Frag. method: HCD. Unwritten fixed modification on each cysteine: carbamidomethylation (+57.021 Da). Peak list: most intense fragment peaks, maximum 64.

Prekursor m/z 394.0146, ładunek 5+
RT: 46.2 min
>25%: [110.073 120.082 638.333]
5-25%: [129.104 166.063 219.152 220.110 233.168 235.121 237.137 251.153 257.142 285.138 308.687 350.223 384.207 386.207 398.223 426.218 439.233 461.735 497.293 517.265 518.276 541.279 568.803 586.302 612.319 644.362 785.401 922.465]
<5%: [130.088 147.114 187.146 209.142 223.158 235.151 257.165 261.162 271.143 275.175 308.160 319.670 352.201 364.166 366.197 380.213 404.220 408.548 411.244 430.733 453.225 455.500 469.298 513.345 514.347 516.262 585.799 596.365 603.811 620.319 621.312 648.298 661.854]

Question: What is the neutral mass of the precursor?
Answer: A neutral mass of 1965.037 Da follows from (m/z − 1.00728) × 5.

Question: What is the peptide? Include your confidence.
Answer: FVHLFVSTLHFPHEQK
Est. probability: 99%
Other possibilities: none found

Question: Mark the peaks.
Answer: 147.114 = y1, 275.175 = y2, 404.220 = y3, 541.279 = y4, 271.143 = y4++, 638.333 = y5, 319.670 = y5++, 785.401 = y6, 922.465 = y7, 461.735 = y7++, 308.160 = y7+++, 518.276 = y8++, 568.803 = y9++, 612.319 = y10++, 408.548 = y10+++, 661.854 = y11++, 384.207 = b3, 497.293 = b4, 644.362 = b5, 129.104 = y1-H2O, 130.088 = y1-NH3, 257.165 = y2-H2O, 386.207 = y3-H2O, 620.319 = y5-H2O, 621.312 = y5-NH3, 453.225 = y7-NH3++, 603.811 = y10-NH3++, 366.197 = b3-H2O, 219.152 = a2, 469.298 = a4, 209.142 = int. VH-CO, 223.158 = int. HL-CO, 233.168 = int. LF-CO, 235.121 = int. PH, 237.137 = int. VH, 251.153 = int. HL, 257.142 = int. HF-CO, 261.162 = int. LF, 285.138 = int. HF, 350.223 = int. VHL, 352.201 = int. TLH, 364.166 = int. PHE, 398.223 = int. HLF, 439.233 = int. STLH, 110.073 = imm H, 120.082 = imm F